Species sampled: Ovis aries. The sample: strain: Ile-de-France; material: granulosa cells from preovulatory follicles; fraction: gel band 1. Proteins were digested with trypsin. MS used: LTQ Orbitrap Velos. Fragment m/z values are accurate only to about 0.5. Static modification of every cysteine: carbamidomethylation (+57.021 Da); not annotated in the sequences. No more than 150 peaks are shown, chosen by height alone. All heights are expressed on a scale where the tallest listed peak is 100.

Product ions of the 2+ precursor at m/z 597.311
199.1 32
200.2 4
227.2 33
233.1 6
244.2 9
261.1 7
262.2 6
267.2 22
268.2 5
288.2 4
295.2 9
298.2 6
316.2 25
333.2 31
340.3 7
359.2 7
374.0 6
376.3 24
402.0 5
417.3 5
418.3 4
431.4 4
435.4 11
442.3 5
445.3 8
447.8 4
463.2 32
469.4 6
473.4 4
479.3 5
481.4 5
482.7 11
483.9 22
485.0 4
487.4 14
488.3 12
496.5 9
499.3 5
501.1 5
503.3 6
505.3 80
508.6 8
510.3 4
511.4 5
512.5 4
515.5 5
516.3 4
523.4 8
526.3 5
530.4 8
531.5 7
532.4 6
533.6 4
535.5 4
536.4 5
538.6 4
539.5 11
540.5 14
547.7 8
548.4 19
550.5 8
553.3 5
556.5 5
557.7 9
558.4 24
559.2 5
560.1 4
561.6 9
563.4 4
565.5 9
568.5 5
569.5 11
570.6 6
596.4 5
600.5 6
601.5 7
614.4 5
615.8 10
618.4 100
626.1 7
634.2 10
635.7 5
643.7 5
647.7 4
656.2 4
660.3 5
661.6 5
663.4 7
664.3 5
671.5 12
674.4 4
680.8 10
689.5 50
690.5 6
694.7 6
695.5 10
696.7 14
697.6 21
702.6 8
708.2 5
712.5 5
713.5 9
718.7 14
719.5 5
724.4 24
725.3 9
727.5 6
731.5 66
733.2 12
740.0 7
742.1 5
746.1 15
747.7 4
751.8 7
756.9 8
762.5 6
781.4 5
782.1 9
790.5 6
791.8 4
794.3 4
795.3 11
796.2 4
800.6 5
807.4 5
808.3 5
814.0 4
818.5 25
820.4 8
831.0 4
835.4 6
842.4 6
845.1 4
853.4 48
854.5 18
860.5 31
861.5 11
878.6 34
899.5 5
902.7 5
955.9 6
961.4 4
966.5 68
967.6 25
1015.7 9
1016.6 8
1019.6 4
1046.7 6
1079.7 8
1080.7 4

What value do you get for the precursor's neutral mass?
By the relation M = (m/z − 1.00728) × 2, M is 1192.607 Da.

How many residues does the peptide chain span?
Residue count: 10.

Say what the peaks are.
376.3 [y3 +NSR]; 505.3 [y4 +E]; 618.4 [y5 +L]; 731.5 [y6 +L]; 878.6 [y7 +F]; 496.5 [y8++ +I]; 316.2 [b3 +SDI]; 463.2 [b4 +F]; 689.5 [b6 +LL]; 818.5 [b7 +E]; 1019.6 [b9 +NS]; 244.2 [y2-H2O]; 713.5 [y6-H2O]; 298.2 [b3-H2O]; 445.3 [b4-H2O]; 558.4 [b5-H2O]; 671.5 [b6-H2O]; 800.6 [b7-H2O]; 435.4 [a4]; 548.4 [a5]; 690.5 [b6 iso1]

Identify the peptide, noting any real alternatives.
SDIFLLENSR [99%]

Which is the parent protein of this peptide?
Serglycin (SRGN, A0AC11BDK6), residues 71 to 80 (not unique: other genes encoding it, 1).

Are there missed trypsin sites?
Count: 0.

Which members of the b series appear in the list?
b3, b4, b6, b7 and b9.

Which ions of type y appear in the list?
y3, y4, y5, y6, y7 and y8.